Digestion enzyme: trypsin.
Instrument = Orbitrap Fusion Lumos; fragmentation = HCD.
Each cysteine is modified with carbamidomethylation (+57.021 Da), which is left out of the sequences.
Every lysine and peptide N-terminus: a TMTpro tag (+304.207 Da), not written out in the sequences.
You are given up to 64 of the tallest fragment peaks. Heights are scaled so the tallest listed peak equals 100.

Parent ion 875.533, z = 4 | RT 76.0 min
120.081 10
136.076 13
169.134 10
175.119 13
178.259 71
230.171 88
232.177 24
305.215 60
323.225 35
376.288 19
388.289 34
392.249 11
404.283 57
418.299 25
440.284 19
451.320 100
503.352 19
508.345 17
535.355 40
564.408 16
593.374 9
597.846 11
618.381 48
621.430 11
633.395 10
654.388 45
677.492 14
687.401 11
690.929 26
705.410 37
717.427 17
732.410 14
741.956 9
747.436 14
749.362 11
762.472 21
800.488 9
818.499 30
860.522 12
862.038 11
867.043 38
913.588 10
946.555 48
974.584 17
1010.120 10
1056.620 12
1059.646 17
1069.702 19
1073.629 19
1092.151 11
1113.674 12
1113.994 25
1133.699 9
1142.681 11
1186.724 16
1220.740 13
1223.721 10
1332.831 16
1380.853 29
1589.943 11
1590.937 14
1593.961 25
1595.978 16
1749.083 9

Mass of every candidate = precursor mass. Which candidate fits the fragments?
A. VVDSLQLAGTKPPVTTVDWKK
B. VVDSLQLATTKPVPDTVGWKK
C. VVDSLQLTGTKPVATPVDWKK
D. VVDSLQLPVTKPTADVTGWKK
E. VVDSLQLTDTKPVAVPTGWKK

C
The b and y ions that match come to 11 for A, 11 for B, 13 for C, 11 for D and 11 for E.

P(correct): 99%
Assigned peaks:
  451.320 y1
  1069.702 y3
  535.355 y3^2
  1380.853 y6
  690.929 y6^2
  1220.740 y14^2
  404.283 b1
  503.352 b2
  618.381 b3
  705.410 b4
  818.499 b5
  946.555 b6
  1059.646 b7
  633.395 y5-H2O^2
  687.401 b4-H2O
  800.488 b5-H2O
  1142.681 b8-H2O
  376.288 a1
  305.215 cleaved tag